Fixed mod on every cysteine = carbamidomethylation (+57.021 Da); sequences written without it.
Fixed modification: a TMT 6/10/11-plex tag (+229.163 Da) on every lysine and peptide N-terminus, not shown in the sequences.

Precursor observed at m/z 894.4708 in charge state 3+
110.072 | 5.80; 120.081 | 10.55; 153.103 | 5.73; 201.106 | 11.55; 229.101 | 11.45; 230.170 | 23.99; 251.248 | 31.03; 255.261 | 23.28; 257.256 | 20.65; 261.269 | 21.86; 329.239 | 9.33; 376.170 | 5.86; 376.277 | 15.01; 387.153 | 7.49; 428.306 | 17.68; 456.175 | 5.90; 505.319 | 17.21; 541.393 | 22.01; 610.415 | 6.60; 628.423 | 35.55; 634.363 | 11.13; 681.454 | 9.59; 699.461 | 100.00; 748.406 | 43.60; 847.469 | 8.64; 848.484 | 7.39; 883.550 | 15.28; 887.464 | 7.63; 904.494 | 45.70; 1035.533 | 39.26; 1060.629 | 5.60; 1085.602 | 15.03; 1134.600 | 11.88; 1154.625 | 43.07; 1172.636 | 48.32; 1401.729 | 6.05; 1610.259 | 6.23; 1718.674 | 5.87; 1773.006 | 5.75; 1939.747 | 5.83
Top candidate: VVISAPSSDSPMFVMGVNEEK (very high, 99%)
PTMs: only the fixed ones | Molecular formula: C112[13C]8H195N25[15N]2O37S2 | Error: +1.8 ppm | Share of listed intensity explained: 79% | Backbone bonds with an ion: 16 of 20 | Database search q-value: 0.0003 | Protein: Glyceraldehyde-3-phosphate dehydrogenase (MGAL_10B004219, A0A8B6DZ81) | Residues: 117-137 | Species: Mytilus galloprovincialis | Precursor neutral mass: 2680.391 Da | Order not fixed by the main ion series: P6-S7, S8-D9, P11-F13
Ions assigned:
* 699.461 = b5
* 1172.636 = b10
* 904.494 = y6
* 748.406 = y4
* 1154.625 = b10-H2O
* 1035.533 = y7
* 628.423 = b4
* 230.170 = cleaved tag
* 541.393 = b3
* 428.306 = b2
* 505.319 = y2
* 883.550 = b7
* 1085.602 = b9
* 376.277 = y1
* 1134.600 = y8
* 201.106 = internal-PM-CO
* 229.101 = internal-PM
* 634.363 = y3
* 120.081 = F immonium
* 681.454 = b5-H2O
* 329.239 = b1
* 847.469 = y5
* 887.464 = y6-NH3
* 387.153 = internal-PSSD
* 610.415 = b4-H2O
* 376.170 = internal-PMF

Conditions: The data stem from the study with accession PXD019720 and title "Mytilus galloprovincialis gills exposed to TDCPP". organism=Mytilus galloprovincialis. Sample details: run type: fraction series; material: gills; mixed conditions: control, solvent control (acetone) and TDCPP 10 µg/L at 7 and 28 days; extract: high pH reversed-phase peptide fraction; fraction: fraction 5. The proteins had been digested by trypsin. Spectrometer: LTQ Orbitrap Elite.